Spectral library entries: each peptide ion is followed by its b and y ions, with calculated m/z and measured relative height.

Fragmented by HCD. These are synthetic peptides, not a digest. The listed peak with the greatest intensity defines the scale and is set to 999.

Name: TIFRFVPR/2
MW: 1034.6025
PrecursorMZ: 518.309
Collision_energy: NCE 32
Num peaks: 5
175.12 20 y1
215.14 10 b2
272.17 10 y2
518.31 999 y4
764.45 30 b6

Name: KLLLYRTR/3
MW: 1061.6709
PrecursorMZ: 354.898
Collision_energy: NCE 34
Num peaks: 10
175.12 110 y1
276.17 50 y2
298.17 30 y4²⁺
354.71 140 y5²⁺
411.25 599 y6²⁺
432.27 10 y3
467.80 999 y7²⁺
595.33 40 y4
708.42 60 y5
821.50 10 y6

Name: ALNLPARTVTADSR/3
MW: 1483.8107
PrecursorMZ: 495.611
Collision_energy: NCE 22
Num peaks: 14
185.13 130 b2
262.15 90 y2
275.14 10 y5²⁺
299.17 190 b3
412.26 80 b4
419.25 10 b8²⁺
448.22 10 y4
468.78 10 b9²⁺
488.76 10 y9²⁺
537.29 879 y10²⁺
549.26 120 y5
593.83 180 y11²⁺
650.85 999 y12²⁺
707.39 20 y13²⁺